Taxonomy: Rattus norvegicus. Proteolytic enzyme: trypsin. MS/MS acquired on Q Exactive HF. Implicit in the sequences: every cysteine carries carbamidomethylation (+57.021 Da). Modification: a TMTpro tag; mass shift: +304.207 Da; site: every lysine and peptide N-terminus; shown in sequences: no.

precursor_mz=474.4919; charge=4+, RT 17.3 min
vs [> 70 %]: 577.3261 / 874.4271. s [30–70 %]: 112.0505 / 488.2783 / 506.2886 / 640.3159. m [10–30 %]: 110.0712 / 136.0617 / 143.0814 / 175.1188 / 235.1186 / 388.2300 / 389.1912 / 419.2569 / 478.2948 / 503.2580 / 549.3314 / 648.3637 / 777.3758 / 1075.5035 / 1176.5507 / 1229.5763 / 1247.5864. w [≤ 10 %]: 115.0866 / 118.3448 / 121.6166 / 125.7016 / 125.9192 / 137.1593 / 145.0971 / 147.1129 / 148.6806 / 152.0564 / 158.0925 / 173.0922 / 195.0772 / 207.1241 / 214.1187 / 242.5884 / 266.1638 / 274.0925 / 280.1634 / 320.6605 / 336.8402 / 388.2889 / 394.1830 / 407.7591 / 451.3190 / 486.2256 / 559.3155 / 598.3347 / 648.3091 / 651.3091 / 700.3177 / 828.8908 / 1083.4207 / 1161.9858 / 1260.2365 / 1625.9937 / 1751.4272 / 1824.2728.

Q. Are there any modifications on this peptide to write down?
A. Nope.

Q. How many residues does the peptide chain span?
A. 16 amino acid residues.

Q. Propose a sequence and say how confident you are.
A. GGSAAATSNPHHDNVR [99%]

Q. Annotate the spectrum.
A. 110.0712 = immonium H, 115.0866 = AA-CO internal, 143.0814 = AA internal, 145.0971 = AT-CO internal, 158.0925 = y1-NH3, 173.0922 = AT internal, 175.1188 = y1, 207.1241 = PH-CO internal, 214.1187 = NV internal, 235.1186 = PH internal, 320.6605 = y5(2+), 388.2300 = y3, 389.1912 = y6(2+), 419.2569 = b2, 478.2948 = a3, 486.2256 = y4-NH3, 488.2783 = b3-H2O, 503.2580 = y4, 506.2886 = b3, 549.3314 = a4, 559.3155 = b4-H2O, 577.3261 = b4, 640.3159 = y5, 648.3637 = b5, 700.3177 = PHHDNV internal, 777.3758 = y6, 874.4271 = y7, 1075.5035 = y9, 1176.5507 = y10, 1229.5763 = y11-H2O, 1247.5864 = y11

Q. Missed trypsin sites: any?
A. There are none.

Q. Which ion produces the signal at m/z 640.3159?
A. At m/z 640.3159: y5, corresponding to the last 5 residues (HDNVR), charge 1+.

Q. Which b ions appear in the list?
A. b2, b3, b4 and b5.